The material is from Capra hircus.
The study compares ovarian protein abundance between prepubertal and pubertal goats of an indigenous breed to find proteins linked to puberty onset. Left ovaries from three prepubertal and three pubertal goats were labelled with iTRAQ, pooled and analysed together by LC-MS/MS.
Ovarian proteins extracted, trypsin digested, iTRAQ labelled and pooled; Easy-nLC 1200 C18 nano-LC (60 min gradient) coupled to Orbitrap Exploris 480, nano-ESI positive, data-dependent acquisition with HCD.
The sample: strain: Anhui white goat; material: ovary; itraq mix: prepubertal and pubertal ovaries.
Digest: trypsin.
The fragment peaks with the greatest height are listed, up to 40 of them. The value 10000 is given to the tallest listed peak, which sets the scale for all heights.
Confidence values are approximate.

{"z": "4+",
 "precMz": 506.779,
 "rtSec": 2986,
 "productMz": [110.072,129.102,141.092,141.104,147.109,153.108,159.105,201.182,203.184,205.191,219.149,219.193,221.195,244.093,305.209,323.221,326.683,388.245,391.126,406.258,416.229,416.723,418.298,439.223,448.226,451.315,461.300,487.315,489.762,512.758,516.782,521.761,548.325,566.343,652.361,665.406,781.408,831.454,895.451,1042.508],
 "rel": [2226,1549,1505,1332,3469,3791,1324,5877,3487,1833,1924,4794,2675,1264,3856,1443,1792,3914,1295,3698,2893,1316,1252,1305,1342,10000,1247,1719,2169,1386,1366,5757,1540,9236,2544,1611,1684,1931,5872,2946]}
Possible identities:
* [+304.2054]-TVM[+15.9949]ENFVAFVDK[+304.2054]	99%
Monoisotopic mass: 2023.0910 Da; Matched intensity: 41%; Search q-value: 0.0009; Precursor neutral mass: 2023.087 Da; Order not shown by the fragments: V2-M3, V7-F9
Annotation:
305.21,intact tag
391.13,internal M[+15.9949]EN
406.26,b1
451.32,y1
487.32,b2-H2O
548.33,y2-H2O
566.34,y2
652.36,b3
665.41,y3
781.41,b4
895.45,b5
1042.51,b6